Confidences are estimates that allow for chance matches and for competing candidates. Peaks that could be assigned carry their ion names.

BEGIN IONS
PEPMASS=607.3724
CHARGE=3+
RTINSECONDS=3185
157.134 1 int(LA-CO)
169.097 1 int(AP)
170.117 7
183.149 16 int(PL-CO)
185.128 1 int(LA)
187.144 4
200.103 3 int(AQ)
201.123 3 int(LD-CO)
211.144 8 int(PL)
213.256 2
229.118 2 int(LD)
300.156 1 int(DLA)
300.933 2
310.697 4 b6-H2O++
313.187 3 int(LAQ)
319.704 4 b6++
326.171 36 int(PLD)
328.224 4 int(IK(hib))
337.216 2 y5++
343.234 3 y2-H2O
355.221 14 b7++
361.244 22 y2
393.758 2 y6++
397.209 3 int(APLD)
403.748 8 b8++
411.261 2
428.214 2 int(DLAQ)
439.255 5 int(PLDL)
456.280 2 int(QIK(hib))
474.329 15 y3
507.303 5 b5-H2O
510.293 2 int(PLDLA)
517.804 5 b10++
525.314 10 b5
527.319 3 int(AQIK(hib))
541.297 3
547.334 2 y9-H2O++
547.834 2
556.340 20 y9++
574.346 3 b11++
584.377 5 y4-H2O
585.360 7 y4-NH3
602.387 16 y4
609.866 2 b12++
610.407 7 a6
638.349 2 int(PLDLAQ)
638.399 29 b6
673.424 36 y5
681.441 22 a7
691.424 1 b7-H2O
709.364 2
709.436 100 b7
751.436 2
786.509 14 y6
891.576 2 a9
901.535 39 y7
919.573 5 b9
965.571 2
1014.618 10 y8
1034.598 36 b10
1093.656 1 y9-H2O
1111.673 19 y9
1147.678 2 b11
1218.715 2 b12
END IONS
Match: RPGLTLAPLDLAQIK(hib)K [0.90]
Modifications: hydroxyisobutyrylation on K15
Monoisotopic mass: 1819.0931 Da
Cleavages seen: 10 of 15
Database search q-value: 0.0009
Order taken from the database: R1-T5, K15-K16

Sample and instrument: The sample: organism: Botrytis cinerea; strain: B05.10; material: mycelium; genotype: wild type; medium: YEPD; extract: anti-lactyllysine enriched tryptic peptides. enzyme=trypsin. Instrument: Q Exactive HF, HCD.